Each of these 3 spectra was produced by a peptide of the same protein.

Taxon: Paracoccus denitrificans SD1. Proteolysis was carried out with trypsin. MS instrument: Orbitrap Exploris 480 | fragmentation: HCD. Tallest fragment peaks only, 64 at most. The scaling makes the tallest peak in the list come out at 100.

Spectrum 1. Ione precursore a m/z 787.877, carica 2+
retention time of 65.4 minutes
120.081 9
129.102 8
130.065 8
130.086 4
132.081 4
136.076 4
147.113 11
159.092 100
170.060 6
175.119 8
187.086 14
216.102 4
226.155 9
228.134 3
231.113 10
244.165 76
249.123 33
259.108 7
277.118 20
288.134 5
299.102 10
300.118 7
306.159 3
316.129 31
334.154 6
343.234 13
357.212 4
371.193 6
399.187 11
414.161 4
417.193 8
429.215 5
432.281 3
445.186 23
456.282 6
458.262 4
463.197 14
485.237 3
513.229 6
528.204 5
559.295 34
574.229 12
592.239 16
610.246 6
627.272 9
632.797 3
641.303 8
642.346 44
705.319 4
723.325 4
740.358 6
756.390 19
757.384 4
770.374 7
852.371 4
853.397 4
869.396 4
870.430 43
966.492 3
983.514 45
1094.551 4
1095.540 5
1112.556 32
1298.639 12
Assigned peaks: {"y1+ +K": 147.113, "y2+ +P": 244.165, "y3+ +V": 343.234, "y4+ +D": 458.262, "y6+ +PS": 642.346, "y7+ +N": 756.390, "y8+ +N": 870.430, "y9+ +L": 983.514, "y10+ +E": 1112.556, "y11+ +W": 1298.639, "b2+ +EF": 277.118, "b3+ +W": 463.197, "b4+ +E": 592.239, "b5+ +L": 705.319, "y1-H2O+": 129.102, "y1-NH3+": 130.086, "y2-H2O+": 226.155, "y8-NH3+": 853.397, "y9-NH3+": 966.492, "y10-H2O+": 1094.551, "y10-NH3+": 1095.540, "y11-NH3++": 641.303, "b2-H2O+": 259.108, "b3-H2O+": 445.186, "b4-H2O+": 574.229, "a2+": 249.123, "int LN": 228.134, "int WE-CO": 288.134, "int PSD": 300.118, "int FW-CO": 306.159, "int WE": 316.129, "int FW": 334.154, "int PSDV": 399.187, "int NPSD": 414.161, "int WEL": 429.215, "immonium F": 120.081, "immonium W": 159.092}
Interpretation: EFWELNNPSDVPK - 0.99

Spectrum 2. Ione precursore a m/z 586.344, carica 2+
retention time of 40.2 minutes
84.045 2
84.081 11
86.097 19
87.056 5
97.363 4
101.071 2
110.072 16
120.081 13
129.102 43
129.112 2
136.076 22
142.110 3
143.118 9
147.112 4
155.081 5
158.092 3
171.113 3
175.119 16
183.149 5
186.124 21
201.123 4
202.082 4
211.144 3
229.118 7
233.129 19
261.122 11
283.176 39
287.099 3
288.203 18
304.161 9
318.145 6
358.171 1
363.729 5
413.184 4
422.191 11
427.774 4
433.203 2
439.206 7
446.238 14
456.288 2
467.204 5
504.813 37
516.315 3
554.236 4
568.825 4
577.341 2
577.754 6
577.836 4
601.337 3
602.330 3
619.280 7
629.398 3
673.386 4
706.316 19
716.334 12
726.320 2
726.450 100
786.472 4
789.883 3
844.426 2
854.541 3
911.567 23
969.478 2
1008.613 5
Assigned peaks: {"y1+ +R": 175.119, "y2+ +L": 288.203, "y4+ +VE": 516.315, "y5+ +L": 629.398, "y6+ +P": 726.450, "y6++": 363.729, "y7+ +K": 854.541, "y7++": 427.774, "y8+ +G": 911.567, "y8++": 456.288, "y9+ +P": 1008.613, "y9++": 504.813, "b2+ +YP": 261.122, "b3+ +G": 318.145, "b4+ +K": 446.238, "y1-NH3+": 158.092, "a2+": 233.129, "p-H2O++": 577.341, "p-NH3++": 577.836, "int PG": 155.081, "int PL-CO": 183.149, "int GK": 186.124, "int VE-CO": 201.123, "int PL": 211.144, "int VE": 229.118, "int PGK": 283.176, "immonium E-H2O": 84.045, "immonium K-NH3": 84.081, "immonium L/I": 86.097, "immonium R": 129.112, "immonium Y": 136.076}
Interpretation: YPGKPLVELR - 0.99

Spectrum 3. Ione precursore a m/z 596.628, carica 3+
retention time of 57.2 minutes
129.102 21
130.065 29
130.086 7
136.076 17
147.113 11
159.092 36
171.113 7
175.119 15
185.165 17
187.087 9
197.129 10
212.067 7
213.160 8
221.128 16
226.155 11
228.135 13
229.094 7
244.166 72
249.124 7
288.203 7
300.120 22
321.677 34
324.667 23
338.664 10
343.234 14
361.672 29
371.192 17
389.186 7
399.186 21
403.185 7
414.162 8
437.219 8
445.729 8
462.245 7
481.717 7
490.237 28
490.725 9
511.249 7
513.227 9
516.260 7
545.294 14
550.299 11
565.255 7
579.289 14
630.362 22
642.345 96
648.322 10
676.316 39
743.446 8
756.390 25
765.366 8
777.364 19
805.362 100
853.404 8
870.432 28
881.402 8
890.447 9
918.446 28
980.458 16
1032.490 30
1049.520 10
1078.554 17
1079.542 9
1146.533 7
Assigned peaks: {"y1+ +K": 147.113, "y2+ +P": 244.166, "y3+ +V": 343.234, "y5+ +SD": 545.294, "y6+ +P": 642.345, "y6++": 321.677, "y7+ +N": 756.390, "y8+ +N": 870.432, "b4+": 490.237, "b5+ +W": 676.316, "b5++": 338.664, "b6+ +E": 805.362, "b6++": 403.185, "b7+ +L": 918.446, "b8+ +N": 1032.490, "b9+ +N": 1146.533, "y1-H2O+": 129.102, "y1-NH3+": 130.086, "y2-H2O+": 226.155, "y8-NH3+": 853.404, "b9-NH3++": 565.255, "a4+": 462.245, "a5+": 648.322, "a6+": 777.364, "a7+": 890.447, "int VP": 197.129, "int LN": 228.135, "int NN": 229.094, "int PSD": 300.120, "int PSDV": 399.186, "int NPSD": 414.162, "immonium W": 159.092}
Interpretation: GREFWELNNPSDVPK - 0.99

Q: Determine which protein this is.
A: 3-deoxy-manno-octulosonate cytidylyltransferase (Pden_2299, A1B4E6).

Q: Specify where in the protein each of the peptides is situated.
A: YPGKPLVELR (16-25), GREFWELNNPSDVPK (241-255), EFWELNNPSDVPK (243-255).

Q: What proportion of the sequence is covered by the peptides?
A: 25 of 266 residues covered (9%).